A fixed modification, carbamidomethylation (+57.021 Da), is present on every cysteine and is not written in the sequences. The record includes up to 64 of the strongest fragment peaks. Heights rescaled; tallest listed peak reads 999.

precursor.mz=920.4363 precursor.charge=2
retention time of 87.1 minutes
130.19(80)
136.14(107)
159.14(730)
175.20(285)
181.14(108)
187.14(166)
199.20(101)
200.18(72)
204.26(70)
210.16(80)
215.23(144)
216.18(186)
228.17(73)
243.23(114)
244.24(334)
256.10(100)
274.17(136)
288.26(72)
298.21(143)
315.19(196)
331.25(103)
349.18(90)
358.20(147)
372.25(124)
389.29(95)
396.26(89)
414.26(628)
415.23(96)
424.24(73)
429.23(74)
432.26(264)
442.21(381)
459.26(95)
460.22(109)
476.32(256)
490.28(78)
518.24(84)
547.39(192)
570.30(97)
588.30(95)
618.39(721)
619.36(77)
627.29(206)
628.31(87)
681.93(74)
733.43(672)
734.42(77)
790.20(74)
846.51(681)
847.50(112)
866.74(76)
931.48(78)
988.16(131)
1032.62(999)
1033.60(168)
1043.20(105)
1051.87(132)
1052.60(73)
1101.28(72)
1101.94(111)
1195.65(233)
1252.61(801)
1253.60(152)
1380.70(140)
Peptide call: ESGWQGYWIDAASTLR [almost certain, 99%]
Elemental formula: C83H118N22O26
Intensity explained: 67%
Cleavages seen: 13 of 15
Peak identities: 175.20 y1, 288.26 y2, 389.29 y3, 476.32 y4, 547.39 y5, 618.39 y6, 733.43 y7, 846.51 y8, 1032.62 y9, 1195.65 y10, 1252.61 y11, 1380.70 y12, 274.17 b3, 460.22 b4, 588.30 b5, 372.25 y3-17, 459.26 y4-17, 681.93 y12-18^2, 199.20 b2-18, 256.10 b3-18, 442.21 b4-18, 570.30 b5-18, 627.29 b6-18, 790.20 b7-18, 432.26 a4, 136.14 imm Y, 159.14 imm W, 619.36 y6 iso1, 734.42 y7 iso1, 847.50 y8 iso1, 1033.60 y9 iso1, 1253.60 y11 iso1

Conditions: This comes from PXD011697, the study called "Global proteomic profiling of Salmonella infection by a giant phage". Recorded for this sample: organism: Salmonella enterica serovar Typhimurium; material: cells; medium: M9CA medium with glucose. enzyme=trypsin. Data were collected on Orbitrap Fusion Lumos. MS2 resolution: low (0.5 m/z tolerance).